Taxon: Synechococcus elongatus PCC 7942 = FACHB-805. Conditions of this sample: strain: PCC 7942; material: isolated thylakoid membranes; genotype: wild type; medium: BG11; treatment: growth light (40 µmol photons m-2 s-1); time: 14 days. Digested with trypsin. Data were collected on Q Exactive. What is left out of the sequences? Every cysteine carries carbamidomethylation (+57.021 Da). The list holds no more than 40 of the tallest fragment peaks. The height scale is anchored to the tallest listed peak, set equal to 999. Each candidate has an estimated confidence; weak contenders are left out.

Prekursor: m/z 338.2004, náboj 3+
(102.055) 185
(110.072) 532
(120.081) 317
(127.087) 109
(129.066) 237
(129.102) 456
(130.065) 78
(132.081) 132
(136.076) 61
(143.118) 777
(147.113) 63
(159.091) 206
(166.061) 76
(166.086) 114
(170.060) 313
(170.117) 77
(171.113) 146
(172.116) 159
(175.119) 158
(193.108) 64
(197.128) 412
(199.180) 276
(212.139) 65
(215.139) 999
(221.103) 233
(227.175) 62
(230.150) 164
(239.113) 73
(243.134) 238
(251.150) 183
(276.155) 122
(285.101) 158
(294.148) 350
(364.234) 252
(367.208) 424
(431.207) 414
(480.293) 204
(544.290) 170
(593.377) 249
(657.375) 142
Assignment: IEILIHM(ox)K
Estimated probability: 99%
Runners-up: none
Chemical formula: C46H81N11O12S
Theoretical neutral mass: 1011.5787 Da
Explained intensity: 51%
Cleavages seen: 6 of 7
Observed mass: 1011.579 Da
Explained peaks:
(102.055) 185 immonium E
(110.072) 532 immonium H
(120.081) 317 none
(127.087) 109 none
(129.066) 237 none
(129.102) 456 y1-H2O
(130.065) 78 none
(132.081) 132 none
(136.076) 61 none
(143.118) 777 none
(147.113) 63 y1
(159.091) 206 none
(166.061) 76 none
(166.086) 114 none
(170.060) 313 none
(170.117) 77 none
(171.113) 146 none
(172.116) 159 none
(175.119) 158 none
(193.108) 64 none
(197.128) 412 none
(199.180) 276 none
(212.139) 65 none
(215.139) 999 a2
(221.103) 233 none
(227.175) 62 none
(230.150) 164 y2-CH4SO
(239.113) 73 none
(243.134) 238 b2
(251.150) 183 none
(276.155) 122 none
(285.101) 158 none
(294.148) 350 y2
(364.234) 252 int(LIH)
(367.208) 424 y3-CH4SO
(431.207) 414 y3
(480.293) 204 y4-CH4SO
(544.290) 170 y4
(593.377) 249 y5-CH4SO
(657.375) 142 y5